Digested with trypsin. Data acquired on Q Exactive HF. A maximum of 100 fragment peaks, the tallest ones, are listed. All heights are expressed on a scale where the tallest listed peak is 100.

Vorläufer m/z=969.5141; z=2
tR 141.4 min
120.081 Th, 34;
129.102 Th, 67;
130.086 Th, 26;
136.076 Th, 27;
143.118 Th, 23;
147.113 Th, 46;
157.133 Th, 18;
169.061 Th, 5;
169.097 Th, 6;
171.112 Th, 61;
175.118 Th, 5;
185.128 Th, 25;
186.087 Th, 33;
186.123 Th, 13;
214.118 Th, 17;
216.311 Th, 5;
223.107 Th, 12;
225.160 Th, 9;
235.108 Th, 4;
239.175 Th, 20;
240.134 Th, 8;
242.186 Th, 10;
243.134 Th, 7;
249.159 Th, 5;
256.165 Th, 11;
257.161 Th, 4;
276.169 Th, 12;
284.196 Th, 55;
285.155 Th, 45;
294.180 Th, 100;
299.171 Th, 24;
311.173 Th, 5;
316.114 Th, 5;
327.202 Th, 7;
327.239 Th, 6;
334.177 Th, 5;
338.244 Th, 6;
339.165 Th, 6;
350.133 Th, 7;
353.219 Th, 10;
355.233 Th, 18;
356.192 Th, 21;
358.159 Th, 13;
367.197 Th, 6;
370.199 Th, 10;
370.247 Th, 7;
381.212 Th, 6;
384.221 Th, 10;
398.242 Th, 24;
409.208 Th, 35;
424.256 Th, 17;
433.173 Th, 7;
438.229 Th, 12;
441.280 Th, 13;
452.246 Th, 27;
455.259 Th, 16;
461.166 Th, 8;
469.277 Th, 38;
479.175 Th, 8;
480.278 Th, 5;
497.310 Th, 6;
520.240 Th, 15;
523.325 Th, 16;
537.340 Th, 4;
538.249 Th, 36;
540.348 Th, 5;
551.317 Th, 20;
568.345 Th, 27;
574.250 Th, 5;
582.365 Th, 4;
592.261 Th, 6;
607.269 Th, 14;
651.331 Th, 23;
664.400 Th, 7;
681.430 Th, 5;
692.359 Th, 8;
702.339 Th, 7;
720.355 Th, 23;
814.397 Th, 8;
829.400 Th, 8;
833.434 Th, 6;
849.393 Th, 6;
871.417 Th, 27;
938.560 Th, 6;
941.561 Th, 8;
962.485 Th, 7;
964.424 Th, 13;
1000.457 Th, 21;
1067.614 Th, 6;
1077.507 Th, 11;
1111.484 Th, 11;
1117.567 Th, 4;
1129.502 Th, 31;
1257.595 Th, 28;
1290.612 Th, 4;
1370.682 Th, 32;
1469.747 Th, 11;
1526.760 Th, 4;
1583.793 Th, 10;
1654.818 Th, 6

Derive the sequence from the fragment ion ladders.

Precursor: m/z 969.5141; charge: 2+; neutral mass: 1937.014 Da.

Start at 19.018 (water plus a proton) and follow the y series from the C-terminus:
y1 147.113: +128.095 = K
y2 294.180: +147.067 = F
y3 409.208: +115.028 = D
y4 538.249: +129.041 = E
y5 651.331: +113.082 = L/I
y6 814.397: +163.066 = Y
y7 871.417: +57.020 = G
y8 1000.457: +129.040 = E
y9 1129.502: +129.045 = E
y10 1257.595: +128.093 = K
y11 1370.682: +113.087 = L/I
y12 1469.747: +99.065 = V
y13 1583.793: +114.046 = N
y14 1654.818: +71.025 = A
Final y -> MH+: 283.20 = a stretch of undetermined residues

The b-ion series, read from the N-terminus, with a start of 1.007 (one proton):
b2 171.112: +170.105 = a gap (could be A + V, or G + L/I, in either order)
b3 284.196: +113.084 = L/I
b4 355.233: +71.037 = A
b5 469.277: +114.044 = N
b6 568.345: +99.068 = V
b7 681.430: +113.085 = L/I
b9 938.560: +257.130 = a gap (could be A + W, or E + K, or R + T, in either order)
b10 1067.614: +129.054 = E

Partial sequence: (170.105 Da)LANVLKEEGYLEDFK. Read L as L or I.

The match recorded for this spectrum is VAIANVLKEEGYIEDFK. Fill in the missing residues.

VA accounts for the 170.105 gap (calc. 170.106).
Total: 1937.015 Da calculated, 1937.014 Da from the precursor.

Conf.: 99%
Annotation:
| m/z | ion |
|---|---|
| 120.081 | F immonium |
| 129.102 | y1-18 |
| 130.086 | y1-17 |
| 136.076 | Y immonium |
| 143.118 | a2 |
| 147.113 | y1 |
| 157.133 | internal AI-28 |
| 171.112 | b2 |
| 185.128 | internal AI |
| 186.087 | internal AN |
| 186.123 | internal NV-28 |
| 214.118 | internal NV |
| 242.186 | internal LK |
| 243.134 | internal IE |
| 256.165 | internal AIA |
| 276.169 | y2-18 |
| 284.196 | b3 |
| 285.155 | internal ANV |
| 294.180 | y2 |
| 299.171 | internal IAN |
| 316.114 | internal EEG |
| 327.202 | internal NVL |
| 327.239 | a4 |
| 334.177 | internal GYI |
| 350.133 | internal EGY |
| 355.233 | b4 |
| 358.159 | internal IED |
| 398.242 | internal IANV |
| 409.208 | y3 |
| 441.280 | a5 |
| 452.246 | b5-17 |
| 469.277 | b5 |
| 479.175 | internal EEGY |
| 520.240 | y4-18 |
| 538.249 | y4 |
| 540.348 | a6 |
| 551.317 | b6-17 |
| 568.345 | b6 |
| 651.331 | y5 |
| 664.400 | b7-17 |
| 681.430 | b7 |
| 814.397 | y6 |
| 871.417 | y7 |
| 938.560 | b9 |
| 1000.457 | y8 |
| 1067.614 | b10 |
| 1111.484 | y9-18 |
| 1129.502 | y9 |
| 1257.595 | y10 |
| 1370.682 | y11 |
| 1469.747 | y12 |
| 1583.793 | y13 |
| 1654.818 | y14 |